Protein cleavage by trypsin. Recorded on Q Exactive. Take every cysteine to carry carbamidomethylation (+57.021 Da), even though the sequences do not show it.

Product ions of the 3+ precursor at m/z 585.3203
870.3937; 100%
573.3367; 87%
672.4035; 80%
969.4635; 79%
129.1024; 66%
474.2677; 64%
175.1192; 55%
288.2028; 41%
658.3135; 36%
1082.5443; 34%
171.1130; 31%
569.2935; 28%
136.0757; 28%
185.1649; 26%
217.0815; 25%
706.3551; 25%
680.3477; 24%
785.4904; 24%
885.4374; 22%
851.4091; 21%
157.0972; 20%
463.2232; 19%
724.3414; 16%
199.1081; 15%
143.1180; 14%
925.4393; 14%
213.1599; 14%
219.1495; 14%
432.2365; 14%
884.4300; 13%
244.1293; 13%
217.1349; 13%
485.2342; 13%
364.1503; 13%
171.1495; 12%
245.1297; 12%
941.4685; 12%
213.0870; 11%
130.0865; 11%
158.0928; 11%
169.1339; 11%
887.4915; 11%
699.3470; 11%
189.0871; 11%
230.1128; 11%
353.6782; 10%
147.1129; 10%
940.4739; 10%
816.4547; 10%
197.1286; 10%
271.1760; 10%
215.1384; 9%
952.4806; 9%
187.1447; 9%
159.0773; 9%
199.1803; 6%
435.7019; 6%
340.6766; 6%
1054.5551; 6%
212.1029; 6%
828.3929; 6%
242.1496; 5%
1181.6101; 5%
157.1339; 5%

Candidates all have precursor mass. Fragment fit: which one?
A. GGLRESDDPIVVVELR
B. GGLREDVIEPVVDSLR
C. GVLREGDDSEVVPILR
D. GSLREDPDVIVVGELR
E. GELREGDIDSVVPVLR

GSLREDPDVIVVGELR, option D. Number of matched b and y ions: 2 for A, 2 for B, 3 for C, 13 for D and 2 for E.

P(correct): 99%
Marked peaks: 870.3937: b8; 573.3367: y5; 672.4035: y6; 969.4635: b9; 474.2677: y4; 175.1192: y1; 288.2028: y2; 658.3135: b6; 1082.5443: b10; 185.1649: int. VI-28; 785.4904: y7; 213.1599: int. VI; 485.2342: b9^2+; 941.4685: a9; 213.0870: int. DP; 158.0928: y1-17; 271.1760: y2-17; 435.7019: b8^2+; 1054.5551: a10; 1181.6101: b11
Likely interfering peptide: GVSPEEFFTR (2+, m/z 584.79): 157.0972: b2; 244.1293: b3; 699.3470: y5; 828.3929: y6; 925.4393: y7